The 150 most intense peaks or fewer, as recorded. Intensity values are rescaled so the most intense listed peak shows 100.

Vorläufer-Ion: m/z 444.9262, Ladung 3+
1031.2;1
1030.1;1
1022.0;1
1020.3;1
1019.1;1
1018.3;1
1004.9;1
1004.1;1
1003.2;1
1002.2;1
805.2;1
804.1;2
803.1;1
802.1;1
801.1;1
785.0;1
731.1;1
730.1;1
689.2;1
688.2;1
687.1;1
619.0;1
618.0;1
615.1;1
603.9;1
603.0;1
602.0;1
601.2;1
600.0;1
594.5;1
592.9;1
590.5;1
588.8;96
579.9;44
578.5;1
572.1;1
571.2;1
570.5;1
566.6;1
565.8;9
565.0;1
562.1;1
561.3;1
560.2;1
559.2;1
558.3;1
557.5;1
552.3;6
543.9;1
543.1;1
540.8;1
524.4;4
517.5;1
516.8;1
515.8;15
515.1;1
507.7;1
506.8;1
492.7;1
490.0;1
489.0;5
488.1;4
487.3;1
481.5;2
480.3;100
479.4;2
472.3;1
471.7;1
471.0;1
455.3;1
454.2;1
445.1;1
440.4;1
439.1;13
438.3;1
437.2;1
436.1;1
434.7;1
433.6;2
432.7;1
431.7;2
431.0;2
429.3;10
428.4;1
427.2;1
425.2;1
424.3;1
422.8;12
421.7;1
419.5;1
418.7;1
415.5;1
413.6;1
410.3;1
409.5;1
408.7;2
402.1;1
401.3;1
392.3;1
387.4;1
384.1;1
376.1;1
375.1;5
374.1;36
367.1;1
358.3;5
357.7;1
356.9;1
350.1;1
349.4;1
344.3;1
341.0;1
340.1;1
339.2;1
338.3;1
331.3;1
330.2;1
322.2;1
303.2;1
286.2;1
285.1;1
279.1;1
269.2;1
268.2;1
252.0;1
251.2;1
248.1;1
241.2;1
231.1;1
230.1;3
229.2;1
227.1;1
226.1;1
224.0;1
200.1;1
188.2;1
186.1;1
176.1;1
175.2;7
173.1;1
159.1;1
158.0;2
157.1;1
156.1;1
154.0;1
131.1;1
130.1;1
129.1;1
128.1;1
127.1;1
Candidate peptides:
#1 (+229.16)-QK(+229.16)EDAQR, 99%
Molecular formula: C50[13C]8H99N15[15N]2O18; Calculated monoisotopic mass: 1331.7563 Da; Mass error: +0.3 ppm; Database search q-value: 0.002; From protein: Intersectin-1 (Itsn1, Q9Z0R4); Location: 644-650; Protein's organism: Mus musculus; Measured neutral mass: 1331.757 Da
Peaks accounted for:
* 175.2 = y1
* 374.1 = y3
* 375.1 = y3 iso1
* 422.8 = b3++
* 439.1 = p-H2O+++
* 479.4 = y6-H2O++
* 480.3 = b4++
* 488.1 = y6++
* 489.0 = y4
* 490.0 = y4 iso1
* 515.8 = b5++
* 579.9 = b6++

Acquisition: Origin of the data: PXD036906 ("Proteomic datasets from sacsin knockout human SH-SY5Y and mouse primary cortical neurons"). Species sampled: Mus musculus. Protease: trypsin. The method of fragmentation was CID. Expect fragment mass errors of up to 0.5 m/z.